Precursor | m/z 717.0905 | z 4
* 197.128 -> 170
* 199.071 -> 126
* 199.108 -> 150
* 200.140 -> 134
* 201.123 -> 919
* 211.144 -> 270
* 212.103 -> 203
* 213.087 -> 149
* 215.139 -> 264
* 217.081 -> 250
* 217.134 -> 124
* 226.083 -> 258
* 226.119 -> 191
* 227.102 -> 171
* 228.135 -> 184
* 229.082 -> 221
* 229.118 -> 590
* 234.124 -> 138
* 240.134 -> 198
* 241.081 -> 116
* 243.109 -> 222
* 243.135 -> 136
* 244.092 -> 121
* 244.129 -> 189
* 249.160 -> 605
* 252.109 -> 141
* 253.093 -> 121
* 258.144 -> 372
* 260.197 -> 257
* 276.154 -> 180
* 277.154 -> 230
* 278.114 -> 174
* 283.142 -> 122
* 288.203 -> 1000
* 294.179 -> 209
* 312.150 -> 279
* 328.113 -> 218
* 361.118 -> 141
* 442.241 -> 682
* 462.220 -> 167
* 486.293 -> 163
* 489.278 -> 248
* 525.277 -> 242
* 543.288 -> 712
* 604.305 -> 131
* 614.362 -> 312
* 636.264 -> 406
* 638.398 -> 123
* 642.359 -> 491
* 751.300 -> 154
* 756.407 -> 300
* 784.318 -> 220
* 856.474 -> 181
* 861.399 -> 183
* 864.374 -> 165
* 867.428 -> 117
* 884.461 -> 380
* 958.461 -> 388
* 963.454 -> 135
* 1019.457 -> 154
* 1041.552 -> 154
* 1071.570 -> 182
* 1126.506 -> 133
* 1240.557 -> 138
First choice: RIGDTVNQVGLGYDHNYVLDC(pam)GEEK - 90%
PTMs: propionamide on C21
Theoretical neutral mass: 2864.3399 Da
Precursor error: -2.4 ppm
Intensity explained: 33%
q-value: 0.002
Precursor neutral mass: 2864.333 Da
Order not fixed by the main ion series: R1-D4, V9-H15, G22-E23, E24-K25
Fragment ions:
276.154 y2
462.220 y4
636.264 y5
751.300 y6
864.374 y7
963.454 y8
1126.506 y9
1240.557 y10
442.241 b4
543.288 b5
642.359 b6
756.407 b7
884.461 b8
258.144 y2-H2O
525.277 b5-H2O
867.428 b8-NH3
614.362 a6
228.135 internal-GLG
361.118 internal-C(pam)GE

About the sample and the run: The digestion used trypsin. Fragmented using HCD.